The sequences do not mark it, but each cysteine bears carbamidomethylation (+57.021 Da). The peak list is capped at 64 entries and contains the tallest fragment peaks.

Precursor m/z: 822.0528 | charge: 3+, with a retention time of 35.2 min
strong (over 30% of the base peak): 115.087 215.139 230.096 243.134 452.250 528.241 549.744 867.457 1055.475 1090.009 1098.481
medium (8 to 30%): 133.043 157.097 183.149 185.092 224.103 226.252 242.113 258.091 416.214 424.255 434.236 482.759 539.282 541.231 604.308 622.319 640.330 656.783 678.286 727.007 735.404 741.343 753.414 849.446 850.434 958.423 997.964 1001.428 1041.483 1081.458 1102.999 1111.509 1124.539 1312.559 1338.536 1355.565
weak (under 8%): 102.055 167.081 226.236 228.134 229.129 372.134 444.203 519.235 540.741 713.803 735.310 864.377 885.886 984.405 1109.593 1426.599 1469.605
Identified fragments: y3 +CHK = 444.203 | y7 = 1001.428 | y8 +P = 1098.481 | y8(2+) = 549.744 | y10 +PC = 1355.565 | y10(2+) = 678.286 | y11 +N = 1469.605 | y11(2+) = 735.310 | y14(2+) +STI = 885.886 | y19(2+) = 1111.509 | y19(3+) = 741.343 | b2 +LE = 243.134 | b11 = 1109.593 | y7-17 = 984.405 | y8-17 = 1081.458 | y8-18(2+) = 540.741 | y8-17(2+) = 541.231 | y10-17 = 1338.536 | y19-17(2+) = 1102.999 | a2 = 215.139 | internal-PSG-18 = 224.103 | internal-PSG = 242.113 | internal-NPC = 372.134 | internal-STIN = 416.214 | internal-PSGPI = 452.250 | internal-PSGPIS = 539.282 | immonium E = 102.055 | immonium C(cam) = 133.043
Likeliest peptide: LEPSGPISTINPCPPCK(carb)ECHK, 0.35
Observed mass: 2463.137 Da

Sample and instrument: The specimen is from Homo sapiens. For digestion, trypsin was used. Run on Orbitrap Exploris 480, fragmented with HCD.